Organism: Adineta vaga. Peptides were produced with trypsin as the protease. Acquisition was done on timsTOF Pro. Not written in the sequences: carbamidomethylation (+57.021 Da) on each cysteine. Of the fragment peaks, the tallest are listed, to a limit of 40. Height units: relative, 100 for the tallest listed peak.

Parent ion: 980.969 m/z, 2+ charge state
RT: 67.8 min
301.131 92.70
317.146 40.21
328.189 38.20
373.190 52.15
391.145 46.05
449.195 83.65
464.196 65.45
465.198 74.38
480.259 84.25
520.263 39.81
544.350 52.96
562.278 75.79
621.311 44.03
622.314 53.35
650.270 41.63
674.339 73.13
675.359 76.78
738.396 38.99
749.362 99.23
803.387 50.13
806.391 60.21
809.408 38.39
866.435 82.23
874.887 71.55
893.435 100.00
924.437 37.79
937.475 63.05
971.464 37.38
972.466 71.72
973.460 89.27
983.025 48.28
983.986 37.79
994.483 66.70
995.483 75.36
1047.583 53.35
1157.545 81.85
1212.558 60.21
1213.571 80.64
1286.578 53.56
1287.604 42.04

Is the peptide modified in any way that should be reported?
No modifications to list.

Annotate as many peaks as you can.
480.259 y4, 866.435 y8, 937.475 y9 +A, 1212.558 y12 +GMS, 874.887 y17²⁺, 924.437 y18²⁺ +V, 373.190 b3 +IVC, 520.263 b4 +F, 621.311 b5 +T, 749.362 b7 +GA, 806.391 b8 +G, 972.466 precursor-NH3²⁺, 1213.571 y12 13C

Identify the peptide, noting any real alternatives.
IVCFTGAGMSAESGIGTFR (probable, 95%)
Apparently also in the isolation window: IVDSSTAEYTSMLLNCR (2+, m/z 980.46): 328.189 b3, 449.195 y3, 562.278 y4, 674.339 b7, 675.359 y5, 893.435 y7, 994.483 y8, 1157.545 y9